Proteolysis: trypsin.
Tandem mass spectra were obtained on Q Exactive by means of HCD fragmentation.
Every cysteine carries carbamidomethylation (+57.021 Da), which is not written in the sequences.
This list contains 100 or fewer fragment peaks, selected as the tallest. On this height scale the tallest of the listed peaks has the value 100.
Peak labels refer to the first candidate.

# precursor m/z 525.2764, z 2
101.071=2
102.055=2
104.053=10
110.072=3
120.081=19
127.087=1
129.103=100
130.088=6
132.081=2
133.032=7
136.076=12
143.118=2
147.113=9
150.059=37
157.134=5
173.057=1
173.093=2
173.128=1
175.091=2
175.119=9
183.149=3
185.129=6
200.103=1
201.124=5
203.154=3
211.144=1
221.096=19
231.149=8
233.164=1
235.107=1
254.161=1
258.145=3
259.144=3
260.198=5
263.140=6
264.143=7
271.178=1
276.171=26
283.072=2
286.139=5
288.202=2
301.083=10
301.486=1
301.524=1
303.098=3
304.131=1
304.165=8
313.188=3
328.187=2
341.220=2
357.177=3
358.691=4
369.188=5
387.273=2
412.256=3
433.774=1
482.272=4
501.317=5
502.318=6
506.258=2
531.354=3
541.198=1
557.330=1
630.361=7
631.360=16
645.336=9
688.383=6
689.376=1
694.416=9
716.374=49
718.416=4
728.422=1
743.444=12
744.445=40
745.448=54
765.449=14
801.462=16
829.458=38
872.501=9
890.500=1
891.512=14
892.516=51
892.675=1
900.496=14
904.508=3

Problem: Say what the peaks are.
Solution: 104.053 (imm M), 136.076 (imm Y), 150.059 (y1), 221.096 (y2), 254.161 (b2), 358.691 (b6++), 369.188 (b3), 482.272 (b4), 645.336 (b5), 688.383 (a6), 716.374 (b6), 801.462 (a7), 829.458 (b7), 872.501 (a8), 900.496 (b8)

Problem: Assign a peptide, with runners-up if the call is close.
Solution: RPDLYALAM
Reliability: 0.99

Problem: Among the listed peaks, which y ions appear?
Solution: y1 and y2.

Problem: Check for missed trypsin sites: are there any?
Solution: No missed sites.